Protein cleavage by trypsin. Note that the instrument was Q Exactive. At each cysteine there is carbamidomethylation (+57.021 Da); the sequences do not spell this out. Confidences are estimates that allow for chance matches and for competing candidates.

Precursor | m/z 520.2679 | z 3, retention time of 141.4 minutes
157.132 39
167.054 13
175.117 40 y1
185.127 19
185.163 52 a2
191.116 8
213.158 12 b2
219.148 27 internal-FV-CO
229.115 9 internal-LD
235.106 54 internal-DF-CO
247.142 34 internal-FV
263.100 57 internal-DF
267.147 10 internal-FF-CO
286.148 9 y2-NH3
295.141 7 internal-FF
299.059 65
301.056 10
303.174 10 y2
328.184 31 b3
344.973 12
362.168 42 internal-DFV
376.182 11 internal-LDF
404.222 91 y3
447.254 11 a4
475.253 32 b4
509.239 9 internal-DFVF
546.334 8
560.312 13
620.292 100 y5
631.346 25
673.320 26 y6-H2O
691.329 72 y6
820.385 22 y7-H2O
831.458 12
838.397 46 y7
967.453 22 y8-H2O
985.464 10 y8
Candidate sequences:
1. VLDFVFFATDTQR (99%)
PTMs: none; Molecular formula: C73H107N17O21; Calculated monoisotopic mass: 1557.7827 Da; Bonds covered: 10 of 12; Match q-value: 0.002; Order not shown by the fragments: V1-L2, T9-D10